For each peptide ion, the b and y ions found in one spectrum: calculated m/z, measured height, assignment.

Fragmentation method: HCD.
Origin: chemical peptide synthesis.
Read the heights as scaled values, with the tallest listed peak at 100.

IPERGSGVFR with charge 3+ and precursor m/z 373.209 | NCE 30
175.1190	8	y1+
322.1874	3	y2+
389.7196	8	y7++
454.2408	16	y8++
478.2773	2	y4+
502.7672	100	y9++
622.3307	5	y6+

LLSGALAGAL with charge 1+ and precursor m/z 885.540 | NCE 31
132.1019	5	y1+
203.1390	4	y2+
227.1754	11	b2+
260.1605	8	y3+
314.2074	5	b3+
331.1976	8	y4+
442.2660	100	b5+
444.2816	10	y5+
555.3501	26	b6+
626.3872	18	b7+
683.4086	14	b8+
754.4457	13	b9+

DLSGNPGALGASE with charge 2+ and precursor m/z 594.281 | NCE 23
148.0604	72	y1+
229.1183	26	b2+
235.0925	100	y2+
306.1296	7	y3+
316.1503	10	b3+
363.1510	14	y4+
476.2351	26	y5+
487.2147	26	b5+
547.2722	7	y6+
584.2675	3	b6+
604.2937	2	y7+
641.2889	3	b7+
701.3464	79	y8+
712.3260	17	b8+
815.3893	4	y9+
825.4101	16	b9+
872.4108	5	y10+
882.4316	12	b10+
953.4687	27	b11+
959.4429	8	y11+

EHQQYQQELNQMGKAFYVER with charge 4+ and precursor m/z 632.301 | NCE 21
283.6503	4	y4++
343.6483	15	b5++
403.2299	11	y3+
407.6776	30	b6++
448.2239	4	y11+++
471.7068	22	b7++
485.2613	11	y8++
485.9186	7	y12+++
523.2260	30	b4+
536.2281	30	b8++
550.7815	19	y9++
566.2933	30	y4+
571.6190	15	y14+++
592.7702	7	b9++
614.3052	37	y15+++
614.8108	19	y10++
668.6597	7	y16+++
671.8323	74	y11++
686.2892	33	b5+
713.3617	11	y5+
728.3743	78	y12++
784.3988	11	y6+
792.8956	78	y13++
814.3478	15	b6+
856.9249	100	y14++
907.4180	11	b15++
920.9542	11	y15++
942.4064	4	b7+
1071.4490	4	b8+

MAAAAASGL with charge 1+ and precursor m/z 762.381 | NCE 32
132.1019	5	y1+
189.1234	11	y2+
203.0849	28	b2+
274.1220	100	b3+
276.1554	23	y3+
345.1591	87	b4+
347.1925	6	y4+
416.1962	73	b5+
418.2296	6	y5+
487.2333	18	b6+
489.2667	2	y6+
574.2654	4	b7+
631.2868	3	b8+

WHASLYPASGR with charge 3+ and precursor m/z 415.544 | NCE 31
175.1190	8	y1+
232.1404	3	y2+
244.1348	39	y5++
319.1725	28	y3+
324.1455	24	b2+
390.2096	52	y4+
395.1826	11	b3+
482.2146	9	b4+
487.2623	100	y5+
595.2987	16	b5+
758.3621	6	b6+

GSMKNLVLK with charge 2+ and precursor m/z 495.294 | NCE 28
145.0608	11	b2+
147.1128	100	y1+
260.1969	93	y2+
276.1013	1	b3+
316.1653	4	b6++
357.7473	12	y6++
359.2653	13	y3+
365.6995	4	b7++
404.1962	7	b4+
423.2675	56	y7++
466.7835	44	y8++
472.3493	8	y4+
518.2391	13	b5+
586.3923	52	y5+
631.3232	56	b6+
714.4872	59	y6+
730.3916	71	b7+
843.4757	34	b8+
845.5277	24	y7+

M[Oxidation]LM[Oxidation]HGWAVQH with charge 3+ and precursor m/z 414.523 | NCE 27
156.0768	100	y1+
284.1353	13	y2+
349.1745	7	y6++
383.2037	32	y3+
394.6646	5	b6++
417.7039	11	y7++
454.2408	47	y4+
491.2216	23	y8++
547.7637	19	y9++
640.3202	19	y5+
697.3416	16	y6+
859.3589	6	b7+

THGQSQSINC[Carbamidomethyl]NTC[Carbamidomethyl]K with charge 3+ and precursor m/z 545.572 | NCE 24
147.1128	4	y1+
239.1139	4	b2+
256.1166	1	b5++
307.1435	4	y2+
320.1459	5	b6++
341.6360	5	y5++
363.6619	18	b7++
398.6575	18	y6++
408.1911	4	y3+
420.2039	2	b8++
424.1939	5	b4+
455.1995	7	y7++
477.2254	3	b9++
498.7155	4	y8++
511.2259	5	b5+
522.2341	8	y4+
557.2407	3	b10++
639.2845	13	b6+
664.7860	1	b12++
682.2647	23	y5+
726.3165	41	b7+
796.3076	100	y6+
839.4006	8	b8+
909.3917	12	y7+
953.4435	3	b9+
996.4237	14	y8+

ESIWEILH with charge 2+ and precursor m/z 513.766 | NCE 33
156.0768	100	y1+
217.0819	15	b2+
269.1608	61	y2+
349.1870	5	y5++
382.2449	32	y3+
405.7291	5	y6++
511.2875	72	y4+
697.3668	93	y5+
810.4509	11	y6+
897.4828	6	y7+

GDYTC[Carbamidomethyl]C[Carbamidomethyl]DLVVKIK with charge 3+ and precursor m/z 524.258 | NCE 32
147.1128	35	y1+
173.0557	29	b2+
260.1969	35	y2+
293.7180	3	y5++
336.1190	9	b3+
350.2600	2	y6++
388.2918	50	y3+
437.1667	13	b4+
487.3603	93	y4+
487.7888	18	y8++
567.8041	100	y9++
586.4286	61	y5+
597.1973	3	b5+
618.3279	99	y10++
699.5127	22	y6+
699.8596	35	y11++
814.5397	34	y7+
974.5703	57	y8+
1134.6010	19	y9+

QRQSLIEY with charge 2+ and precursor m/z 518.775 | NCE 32
182.0812	64	y1+
250.6324	5	b4++
285.1670	5	b2+
307.1745	6	b5++
311.1237	7	y2+
413.2256	2	b3+
428.2378	3	b7++
500.2576	18	b4+
613.3416	100	b5+
726.4257	82	b6+
855.4683	48	b7+

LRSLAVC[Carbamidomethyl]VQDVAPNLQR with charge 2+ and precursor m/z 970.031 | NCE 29
175.1190	36	y1+
270.1924	12	b2+
627.3573	18	y5+
698.3944	18	y6+
797.4628	85	y7+
1040.5483	12	y9+
1142.5986	100	b10+
1241.6671	12	b11+
1299.6473	24	y11+
1312.7042	36	b12+
1398.7158	21	y12+
1469.7529	12	y13+
1669.8690	18	y15+
1764.9425	21	b16+

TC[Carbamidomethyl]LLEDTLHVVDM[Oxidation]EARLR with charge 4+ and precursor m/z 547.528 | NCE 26
175.1190	4	y1+
258.1743	5	y4++
262.0856	47	b2+
375.1697	11	b3+
396.2133	5	y6++
414.5522	8	y10+++
485.9294	4	y12+++
488.2537	1	b4+
503.2609	5	y8++
524.2717	10	y13+++
552.7952	8	y9++
567.2859	19	y14+++
604.9806	70	y15+++
621.3246	15	y10++
642.6753	100	y16+++
677.8666	1	y11++
696.0189	10	y17+++
785.9039	11	y13++
850.4252	34	y14++
906.9673	5	y15++